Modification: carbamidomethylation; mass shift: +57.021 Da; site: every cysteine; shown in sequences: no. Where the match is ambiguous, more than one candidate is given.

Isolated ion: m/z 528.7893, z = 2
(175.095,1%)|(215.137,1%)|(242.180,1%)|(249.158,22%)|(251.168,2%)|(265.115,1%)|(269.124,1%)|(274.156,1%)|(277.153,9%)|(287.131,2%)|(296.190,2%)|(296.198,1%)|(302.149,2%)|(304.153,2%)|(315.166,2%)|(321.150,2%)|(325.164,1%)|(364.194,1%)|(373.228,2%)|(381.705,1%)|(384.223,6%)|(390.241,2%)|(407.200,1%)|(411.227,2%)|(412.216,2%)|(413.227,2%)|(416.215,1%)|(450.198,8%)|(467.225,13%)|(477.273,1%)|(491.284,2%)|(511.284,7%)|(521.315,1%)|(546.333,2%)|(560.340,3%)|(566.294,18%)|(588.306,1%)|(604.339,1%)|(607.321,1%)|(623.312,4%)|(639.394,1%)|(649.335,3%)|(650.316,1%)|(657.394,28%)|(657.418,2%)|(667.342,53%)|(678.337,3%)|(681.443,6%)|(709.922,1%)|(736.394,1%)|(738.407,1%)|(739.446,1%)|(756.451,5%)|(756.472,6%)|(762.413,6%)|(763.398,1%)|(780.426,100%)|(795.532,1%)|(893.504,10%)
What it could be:
1. YILTVYER	very high, 99%
Formula: C50H77N11O14
Intensity explained: 69%
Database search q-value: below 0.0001
Organism: Caulobacter vibrioides
Marked peaks:
(175.095,1%) n/a|(215.137,1%) int LT|(242.180,1%) n/a|(249.158,22%) a2+|(251.168,2%) n/a|(265.115,1%) n/a|(269.124,1%) n/a|(274.156,1%) n/a|(277.153,9%) b2+|(287.131,2%) y2-NH3+|(296.190,2%) n/a|(296.198,1%) n/a|(302.149,2%) n/a|(304.153,2%) n/a|(315.166,2%) n/a|(321.150,2%) n/a|(325.164,1%) y5-H2O++|(364.194,1%) n/a|(373.228,2%) n/a|(381.705,1%) y6-H2O++|(384.223,6%) n/a|(390.241,2%) b3+|(407.200,1%) n/a|(411.227,2%) n/a|(412.216,2%) n/a|(413.227,2%) n/a|(416.215,1%) n/a|(450.198,8%) y3-NH3+|(467.225,13%) y3+|(477.273,1%) int LTVY|(491.284,2%) b4+|(511.284,7%) n/a|(521.315,1%) n/a|(546.333,2%) n/a|(560.340,3%) n/a|(566.294,18%) y4+|(588.306,1%) n/a|(604.339,1%) n/a|(607.321,1%) n/a|(623.312,4%) n/a|(639.394,1%) n/a|(649.335,3%) y5-H2O+|(650.316,1%) y5-NH3+|(657.394,28%) n/a|(657.418,2%) n/a|(667.342,53%) y5+|(678.337,3%) n/a|(681.443,6%) n/a|(709.922,1%) n/a|(736.394,1%) n/a|(738.407,1%) n/a|(739.446,1%) n/a|(756.451,5%) n/a|(756.472,6%) n/a|(762.413,6%) y6-H2O+|(763.398,1%) y6-NH3+|(780.426,100%) y6+|(795.532,1%) n/a|(893.504,10%) y7+

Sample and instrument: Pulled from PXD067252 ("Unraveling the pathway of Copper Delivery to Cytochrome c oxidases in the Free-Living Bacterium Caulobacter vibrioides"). Source organism: Caulobacter vibrioides NA1000. The sample: strain: NA1000; material: whole cells. enzyme=trypsin. Instrument used: timsTOF Pro.